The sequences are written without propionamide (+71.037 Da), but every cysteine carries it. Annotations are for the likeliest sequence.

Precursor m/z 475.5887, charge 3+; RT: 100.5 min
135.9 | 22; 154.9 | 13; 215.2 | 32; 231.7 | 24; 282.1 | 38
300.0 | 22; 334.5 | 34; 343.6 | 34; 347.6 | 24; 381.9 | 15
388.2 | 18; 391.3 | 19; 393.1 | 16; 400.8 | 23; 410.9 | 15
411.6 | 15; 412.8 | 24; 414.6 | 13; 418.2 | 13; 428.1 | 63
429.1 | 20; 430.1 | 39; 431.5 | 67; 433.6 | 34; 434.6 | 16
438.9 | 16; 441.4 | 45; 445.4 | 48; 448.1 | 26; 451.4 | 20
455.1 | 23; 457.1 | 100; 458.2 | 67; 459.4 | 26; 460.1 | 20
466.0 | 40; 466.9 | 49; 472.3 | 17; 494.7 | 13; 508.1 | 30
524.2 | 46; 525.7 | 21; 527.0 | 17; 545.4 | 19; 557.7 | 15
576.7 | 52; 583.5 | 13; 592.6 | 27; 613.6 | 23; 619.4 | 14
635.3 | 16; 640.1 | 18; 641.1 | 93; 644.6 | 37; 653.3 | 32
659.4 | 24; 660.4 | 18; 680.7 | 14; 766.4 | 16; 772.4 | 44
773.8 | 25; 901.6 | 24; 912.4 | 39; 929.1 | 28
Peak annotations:
  135.9 immonium Y
  282.1 b3
  393.1 b4-H2O
  430.1 y11^3+
  451.4 y7^2+
  508.1 y8^2+
  524.2 b5
  583.5 b10^2+
  640.1 b11^2+
  644.6 y11^2+
  653.3 b6
  659.4 y5
  766.4 b7
  772.4 y6
  901.6 y7
Top hit: HSGELEIYHVLK (0.99)
Modifications: none
Formula: C65H101N17O19
Monoisotopic mass: 1423.7460 Da
Mass error: -1.2 ppm
Bonds covered: 8 of 11
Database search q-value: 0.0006
From protein: Cupin domain-containing protein (Defa_25170, A0ABQ0EBG0)
Residues: 56-67
Residues whose order the peaks leave open: S2-G3, Y8-V10

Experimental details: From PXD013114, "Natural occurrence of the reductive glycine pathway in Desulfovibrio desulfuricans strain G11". In terms of species, the sample is from Desulfovibrio falkowii. Recorded for this sample: strain: G11 (DSM 7057); material: cells; medium: heterotrophic (acetate/H2/CO2/sulphate); time: late exponential phase. Proteins were cut into peptides with trypsin. The spectra come from LTQ Orbitrap, and fragmentation was by CID. The fragment scans are low resolution (about ±0.5 m/z).